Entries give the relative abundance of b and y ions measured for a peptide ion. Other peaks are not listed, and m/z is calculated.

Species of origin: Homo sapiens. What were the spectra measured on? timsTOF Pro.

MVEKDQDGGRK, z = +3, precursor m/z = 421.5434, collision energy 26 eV
<pre>
(360.159 37) (b3),
(360.235 28) (y3),
(388.188 14) (y7++),
(417.257 100) (y4),
(452.236 52) (y8++),
(516.757 64) (y9++),
(532.284 63) (y5),
(566.291 88) (y10++),
(660.342 49) (y6),
(775.369 73) (y7),
(903.464 26) (y8),
(1032.507 30) (y9)
</pre>

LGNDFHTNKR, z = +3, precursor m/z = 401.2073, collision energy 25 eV
<pre>
(303.214 10) (y2),
(328.185 35) (y5++),
(400.183 10) (b4),
(401.720 35) (y6++),
(417.257 19) (y3),
(459.233 23) (y7++),
(516.255 22) (y8++),
(518.305 100) (y4),
(544.765 69) (y9++),
(655.363 81) (y5),
(802.432 22) (y6),
(917.459 18) (y7)
</pre>

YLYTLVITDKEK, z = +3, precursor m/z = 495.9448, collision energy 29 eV
<pre>
(276.155 100) (y2),
(277.155 59) (b2),
(367.208 65) (y6++),
(404.250 55) (y3),
(416.742 55) (y7++),
(440.218 12) (b3),
(473.284 69) (y8++),
(519.277 89) (y4),
(541.266 59) (b4),
(605.340 65) (y10++),
(605.840 58) (b10++),
(620.325 94) (y5),
(654.350 33) (b5),
(661.882 40) (y11++),
(670.361 14) (b11++),
(733.409 73) (y6),
(832.477 81) (y7),
(945.562 45) (y8),
(1046.609 41) (y9)
</pre>

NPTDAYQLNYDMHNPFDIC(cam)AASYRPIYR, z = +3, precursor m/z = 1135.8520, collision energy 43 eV
<pre>
(212.103 44) (b2),
(428.178 100) (b4),
(662.278 37) (b6),
(685.356 93) (y11++),
(903.421 37) (b8),
(921.951 21) (y15++)
</pre>

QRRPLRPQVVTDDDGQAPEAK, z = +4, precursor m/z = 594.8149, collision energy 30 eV
<pre>
(218.150 39) (y2),
(285.167 26) (b2),
(347.193 17) (y3),
(404.257 14) (b6++),
(441.268 11) (b3),
(444.245 100) (y4),
(452.783 24) (b7++),
(465.712 20) (y9++),
(515.282 47) (y5),
(516.812 18) (b8++),
(566.346 26) (b9++),
(615.881 25) (b10++),
(643.341 12) (y6),
(666.405 24) (b11++),
(700.362 17) (y7),
(723.918 58) (b12++),
(781.432 25) (b13++),
(815.389 9) (y8),
(838.945 14) (b14++),
(867.456 20) (b15++),
(930.416 18) (y9),
(931.485 35) (b16++),
(967.004 4) (b17++),
(1146.491 12) (y11)
</pre>

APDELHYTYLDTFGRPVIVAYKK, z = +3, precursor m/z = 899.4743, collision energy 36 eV
<pre>
(284.124 25) (b3),
(413.167 58) (b4),
(526.251 100) (b5),
(663.310 27) (b6),
(689.914 57) (y12++),
(721.461 24) (y6),
(826.373 28) (b7),
(890.420 59) (b15++),
(936.025 39) (y16++),
(1017.557 81) (y17++),
(1086.086 87) (y18++),
(1090.484 26) (b9),
(1130.076 54) (b20++),
(1142.628 44) (y19++),
(1211.608 24) (b21++),
(1275.655 43) (b22++)
</pre>

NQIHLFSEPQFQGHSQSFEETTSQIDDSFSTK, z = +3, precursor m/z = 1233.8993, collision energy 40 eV
<pre>
(493.252 77) (b4),
(606.336 58) (b5),
(753.404 48) (b6),
(799.347 50) (y7),
(875.918 21) (b15++),
(1228.569 88) (y11),
(1236.564 100) (b21++)
</pre>

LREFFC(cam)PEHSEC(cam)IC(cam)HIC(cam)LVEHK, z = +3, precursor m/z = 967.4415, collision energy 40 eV
<pre>
(284.172 18) (y2),
(413.214 43) (y3),
(512.283 84) (y4),
(546.303 97) (b4),
(608.782 100) (b9++),
(625.367 39) (y5),
(652.298 79) (b10++),
(716.819 79) (b11++),
(734.846 79) (y11++),
(785.397 82) (y6),
(853.377 89) (b13++),
(853.403 39) (b6),
(898.482 16) (y7),
(933.392 59) (b14++),
(975.935 64) (y15++),
(1001.922 18) (b15++),
(1035.540 16) (y8),
(1079.498 36) (b8),
(1195.571 69) (y9),
(1309.076 66) (b20++),
(1432.631 69) (b11)
</pre>

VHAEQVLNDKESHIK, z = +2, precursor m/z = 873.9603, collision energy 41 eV
<pre>
(237.135 60) (b2),
(260.197 10) (y2),
(308.172 100) (b3),
(397.256 55) (y3),
(437.214 59) (b4),
(484.288 63) (y4),
(565.273 84) (b5),
(613.330 30) (y5),
(664.341 73) (b6),
(741.425 29) (y6),
(777.425 29) (b7),
(856.452 25) (y7),
(891.468 19) (b8),
(970.495 26) (y8),
(1006.495 31) (b9),
(1083.579 49) (y9),
(1182.648 39) (y10),
(1263.633 26) (b11),
(1310.706 12) (y11)
</pre>

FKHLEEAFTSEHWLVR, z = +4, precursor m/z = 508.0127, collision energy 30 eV
<pre>
(274.187 48) (y2),
(276.171 4) (b2),
(355.708 24) (y5++),
(387.271 89) (y3),
(392.703 10) (b6++),
(413.230 23) (b3),
(420.230 22) (y6++),
(428.222 25) (b7++),
(463.746 64) (y7++),
(501.756 37) (b8++),
(514.270 88) (y8++),
(526.314 21) (b4),
(573.351 100) (y4),
(587.804 20) (y9++),
(623.322 16) (y10++),
(655.356 17) (b5),
(710.410 22) (y5),
(752.365 19) (y12++),
(784.399 15) (b6),
(839.452 58) (y6),
(855.436 28) (b7),
(926.484 36) (y7),
(1002.504 10) (b8),
(1027.532 22) (y8),
(1103.552 4) (b9),
(1174.600 5) (y9)
</pre>

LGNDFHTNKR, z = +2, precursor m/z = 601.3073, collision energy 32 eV
<pre>
(285.156 21) (b3),
(303.214 29) (y2),
(400.183 51) (b4),
(417.257 21) (y3),
(518.305 100) (y4),
(655.363 98) (y5),
(684.310 8) (b6),
(802.432 35) (y6),
(899.401 20) (b8),
(917.459 16) (y7),
(1027.496 26) (b9),
(1031.502 7) (y8)
</pre>

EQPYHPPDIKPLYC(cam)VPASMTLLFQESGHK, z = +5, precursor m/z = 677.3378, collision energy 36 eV
<pre>
(341.193 42) (y3),
(428.225 96) (y4),
(557.268 71) (y5),
(685.326 30) (y6),
(689.345 100) (y12++),
(832.395 38) (y7),
(945.479 83) (y8),
(964.416 70) (b8),
(1047.012 68) (b18++),
(1058.563 48) (y9),
(1205.595 62) (b10)
</pre>

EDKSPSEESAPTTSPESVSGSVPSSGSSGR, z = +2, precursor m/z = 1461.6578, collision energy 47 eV
<pre>
(463.226 100) (y5),
(550.258 49) (y6),
(734.343 20) (y8),
(1163.565 47) (y13),
(1250.597 55) (y14),
(1664.772 20) (y18)
</pre>

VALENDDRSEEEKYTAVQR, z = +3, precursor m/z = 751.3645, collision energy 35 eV
<pre>
(402.246 68) (y3),
(413.239 14) (b4),
(473.283 79) (y4),
(574.331 29) (y5),
(694.302 38) (b12++),
(737.394 35) (y6),
(748.379 100) (y12++),
(758.350 82) (b13++),
(805.892 97) (y13++),
(865.489 74) (y7),
(913.437 64) (b8),
(920.427 97) (y15++),
(984.948 96) (y16++),
(1041.490 75) (y17++),
(1077.009 99) (y18++)
</pre>